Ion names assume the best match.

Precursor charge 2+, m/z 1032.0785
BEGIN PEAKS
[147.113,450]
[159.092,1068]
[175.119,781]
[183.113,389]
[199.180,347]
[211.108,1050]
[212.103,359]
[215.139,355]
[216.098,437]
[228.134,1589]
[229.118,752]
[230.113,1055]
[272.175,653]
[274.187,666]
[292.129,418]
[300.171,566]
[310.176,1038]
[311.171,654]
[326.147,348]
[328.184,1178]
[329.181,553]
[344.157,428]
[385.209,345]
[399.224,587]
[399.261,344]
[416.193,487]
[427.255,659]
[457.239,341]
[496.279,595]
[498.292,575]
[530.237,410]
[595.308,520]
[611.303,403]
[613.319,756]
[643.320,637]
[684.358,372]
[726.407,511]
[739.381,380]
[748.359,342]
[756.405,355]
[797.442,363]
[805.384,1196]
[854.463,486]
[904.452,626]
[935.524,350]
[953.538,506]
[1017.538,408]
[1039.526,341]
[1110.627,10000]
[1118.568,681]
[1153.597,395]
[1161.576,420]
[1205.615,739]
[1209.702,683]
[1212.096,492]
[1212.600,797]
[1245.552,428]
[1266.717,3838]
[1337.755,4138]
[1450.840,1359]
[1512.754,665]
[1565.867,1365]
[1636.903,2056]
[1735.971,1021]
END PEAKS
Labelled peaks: 175.119 y(1), 274.187 y(2), 1110.627 y(10), 1209.702 y(11), 1266.717 y(12), 1337.755 y(13), 1450.840 y(14), 1565.867 y(15), 1636.903 y(16), 1735.971 y(17), 328.184 b(2), 427.255 b(3), 498.292 b(4), 613.319 b(5), 726.407 b(6), 797.442 b(7), 854.463 b(8), 953.538 b(9), 457.239 y(4)-NH3, 310.176 b(2)-H2O, 595.308 b(5)-H2O, 935.524 b(9)-H2O, 399.261 a(3), 228.134 int(IN), 229.118 int(DI), 385.209 int(VVAD), 399.224 int(VADI)
Interpretation: K(+100.02)VVADIAGVPAQINIAEVR
Chance of being right: 90%
Share of listed intensity explained: 64%; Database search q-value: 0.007; Residues the ladder does not order: K1-V2, P10-E17

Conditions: Protease used: trypsin. MS2 spectra: HCD, acquired on Q Exactive HF.